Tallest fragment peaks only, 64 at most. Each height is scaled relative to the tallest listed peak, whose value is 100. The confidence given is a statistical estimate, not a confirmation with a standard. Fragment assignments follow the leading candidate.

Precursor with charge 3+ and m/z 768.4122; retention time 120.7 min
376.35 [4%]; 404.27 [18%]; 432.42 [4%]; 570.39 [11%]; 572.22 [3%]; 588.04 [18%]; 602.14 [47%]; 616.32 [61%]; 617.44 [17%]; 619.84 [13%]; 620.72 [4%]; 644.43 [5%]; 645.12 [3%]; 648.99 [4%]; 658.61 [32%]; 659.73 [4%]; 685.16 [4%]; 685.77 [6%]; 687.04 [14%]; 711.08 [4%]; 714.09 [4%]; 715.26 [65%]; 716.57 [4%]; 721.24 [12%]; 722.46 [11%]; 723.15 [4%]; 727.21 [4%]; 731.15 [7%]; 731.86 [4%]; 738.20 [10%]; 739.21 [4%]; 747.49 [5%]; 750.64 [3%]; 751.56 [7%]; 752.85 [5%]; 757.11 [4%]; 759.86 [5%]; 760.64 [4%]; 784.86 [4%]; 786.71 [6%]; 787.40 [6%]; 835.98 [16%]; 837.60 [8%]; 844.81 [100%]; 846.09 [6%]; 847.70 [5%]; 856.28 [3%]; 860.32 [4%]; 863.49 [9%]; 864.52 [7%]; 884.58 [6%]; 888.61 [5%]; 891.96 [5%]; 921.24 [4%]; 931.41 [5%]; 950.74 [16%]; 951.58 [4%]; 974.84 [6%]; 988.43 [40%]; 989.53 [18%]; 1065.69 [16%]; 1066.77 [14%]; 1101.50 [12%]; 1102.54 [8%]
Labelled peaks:
* 404.27 = y3 +TQR
* 616.32 = y5 +PD
* 860.32 = y7 +ED
* 931.41 = y8 +A
* 988.43 = y9 +G
* 1101.50 = y10 +L
* 619.84 = y11²⁺ +H
* 570.39 = b4
* 837.60 = b7 +PAV
* 1065.69 = b9 +LD
* 602.14 = b10²⁺ +H
* 658.61 = b11²⁺ +L
* 687.04 = b12²⁺ +G
* 844.81 = b15²⁺ +AED
* 950.74 = b8 or b17²⁺
* 617.44 = y5+i
* 989.53 = y9+i
* 1102.54 = y10+i
First choice: [TMT6plex]-AGVLPAVLDHLGAEDPDTQR
Certainty: 99%
Modifications: a TMT 6/10/11-plex tag on the N-terminus
Chemical formula: C97[13C]4H164N27[15N]O33
Monoisotopic mass: 2302.2120 Da
Precursor mass error: +1.2 ppm
Share of listed intensity explained: 57%
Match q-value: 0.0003
From protein: Vacuolar protein 8 (PAPYR_2405, A0ABQ8UQA5)
Location: 280-299
Neutral mass: 2302.215 Da

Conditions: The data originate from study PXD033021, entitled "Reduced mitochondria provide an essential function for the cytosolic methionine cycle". Organism of origin: Paratrimastix pyriformis. Recorded for this sample: material: cells; tmt channels: differential centrifugation subcellular fractions (LOPIT). Cleavage enzyme: trypsin. The instrument was Orbitrap Fusion, and the fragmentation method was CID. Expect fragment mass errors of up to 0.5 m/z.